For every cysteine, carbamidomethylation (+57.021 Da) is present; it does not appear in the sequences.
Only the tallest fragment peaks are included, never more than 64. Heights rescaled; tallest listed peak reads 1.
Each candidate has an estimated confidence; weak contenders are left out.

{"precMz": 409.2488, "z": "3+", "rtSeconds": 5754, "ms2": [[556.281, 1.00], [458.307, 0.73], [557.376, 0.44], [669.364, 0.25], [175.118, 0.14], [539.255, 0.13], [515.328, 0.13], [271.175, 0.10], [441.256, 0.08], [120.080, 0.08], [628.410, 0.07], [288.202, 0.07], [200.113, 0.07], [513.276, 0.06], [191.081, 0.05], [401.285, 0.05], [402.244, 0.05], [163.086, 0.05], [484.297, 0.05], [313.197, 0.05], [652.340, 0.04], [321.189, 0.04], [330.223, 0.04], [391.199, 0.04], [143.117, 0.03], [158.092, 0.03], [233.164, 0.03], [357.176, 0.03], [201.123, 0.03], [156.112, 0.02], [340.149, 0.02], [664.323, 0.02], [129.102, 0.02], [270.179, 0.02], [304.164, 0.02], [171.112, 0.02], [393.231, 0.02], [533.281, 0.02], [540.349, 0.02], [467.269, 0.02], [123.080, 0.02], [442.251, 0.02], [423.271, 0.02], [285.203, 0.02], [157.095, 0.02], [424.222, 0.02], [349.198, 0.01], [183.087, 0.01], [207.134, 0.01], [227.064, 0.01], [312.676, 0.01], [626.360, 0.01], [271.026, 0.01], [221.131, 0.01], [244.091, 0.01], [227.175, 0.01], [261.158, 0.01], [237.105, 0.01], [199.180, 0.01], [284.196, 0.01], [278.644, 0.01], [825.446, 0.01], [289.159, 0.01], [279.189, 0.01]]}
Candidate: (+43.01)-RIQDIVGILR (near certain)
PTMs: carbamylation on the N-terminus | Formula: C53H96N18O15 | Theoretical neutral mass: 1224.7303 Da | Precursor error: -4.6 ppm | From protein: 28S rRNA (cytosine(4447)-C(5))-methyltransferase (NOP2, P46087) | Protein positions: 242-251 | Measured neutral mass: 1224.725 Da | Stretches of unproven order: none
Peak labels:
int(VG-CO) 129.102
int(GI-CO) 143.117
int(VG) 157.095
y(1)-NH3 158.092
int(GI) 171.112
y(1) 175.118
int(IL-CO) 199.180
b(1) 200.113
b(3)++ 221.131
int(IL) 227.175
int(QD) 244.091
int(IVG) 270.179
y(2)-NH3 271.175
b(4)++ 278.644
y(5)++ 279.189
int(GIL) 284.196
a(2) 285.203
y(2) 288.202
b(2) 313.197
int(IQD) 357.176
y(3) 401.285
b(3) 441.256
y(4) 458.307
b(4)-NH3 539.255
y(5)-NH3 540.349
b(4) 556.281
y(5) 557.376
b(5)-NH3 652.340
b(5) 669.364
b(7) 825.446

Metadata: Sample: Homo sapiens. Sample details: run type: fraction series; strain: HEK293; material: cells; dose: 1 mg peptide; fraction: 04. Peptides were produced with trypsin as the protease. Tandem mass spectra were obtained by HCD.